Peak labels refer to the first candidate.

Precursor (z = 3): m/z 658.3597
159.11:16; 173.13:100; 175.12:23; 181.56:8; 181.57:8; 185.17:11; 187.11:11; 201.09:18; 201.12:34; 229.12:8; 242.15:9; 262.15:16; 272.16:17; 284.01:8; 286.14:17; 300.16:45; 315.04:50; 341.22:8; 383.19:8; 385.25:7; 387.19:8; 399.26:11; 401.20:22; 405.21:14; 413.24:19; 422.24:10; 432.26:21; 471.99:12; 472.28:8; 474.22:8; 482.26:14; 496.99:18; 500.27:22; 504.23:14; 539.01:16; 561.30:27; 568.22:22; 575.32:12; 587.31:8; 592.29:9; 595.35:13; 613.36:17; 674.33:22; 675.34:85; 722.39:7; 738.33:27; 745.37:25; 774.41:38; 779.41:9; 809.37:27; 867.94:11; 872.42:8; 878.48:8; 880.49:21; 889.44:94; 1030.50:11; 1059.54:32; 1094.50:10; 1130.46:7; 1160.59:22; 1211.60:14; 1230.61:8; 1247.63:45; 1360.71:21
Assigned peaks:
175.12,y1 +R
262.15,y2 +S
432.26,y3 +K(ac)
561.30,y4 +E
675.34,y5 +N
774.41,y6 +V
889.44,y7 +D
1059.54,y8 +K(ac)
1160.59,y9 +T
1247.63,y10 +S
1360.71,y11 +L
201.12,b2 +TV
272.16,b3 +A
401.20,b4 +E
500.27,b5 +V
613.36,b6 +I
872.42,y7-NH3
1230.61,y10-NH3
383.19,b4-H2O
482.26,b5-H2O
595.35,b6-H2O
173.13,a2
472.28,a5
201.09,internal AE
229.12,internal EV
286.14,internal K(ac)D
300.16,internal EK(ac)
387.19,internal TK(ac)D
413.24,internal AEVI
474.22,internal STK(ac)D
Proposed peptides:
  TVAEVILSTK(ac)DVNEK(ac)SR [0.90]
Modifications: acetylation on K10 and acetylation on K15 | Monoisotopic mass: 1972.0477 Da | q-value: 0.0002 | Source protein: Ribosomal RNA-processing protein 12 (RRP12, Q12754) | Location: 826-842 | Species: Saccharomyces cerevisiae | Observed mass: 1972.057 Da

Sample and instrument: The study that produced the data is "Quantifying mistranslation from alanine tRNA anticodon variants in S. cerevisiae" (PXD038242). Sampled organism(s): Saccharomyces cerevisiae. Sample details: material: cells; medium: medium lacking leucine and uracil. Enzyme: trypsin. Fragmentation by HCD; spectra measured on Orbitrap Eclipse.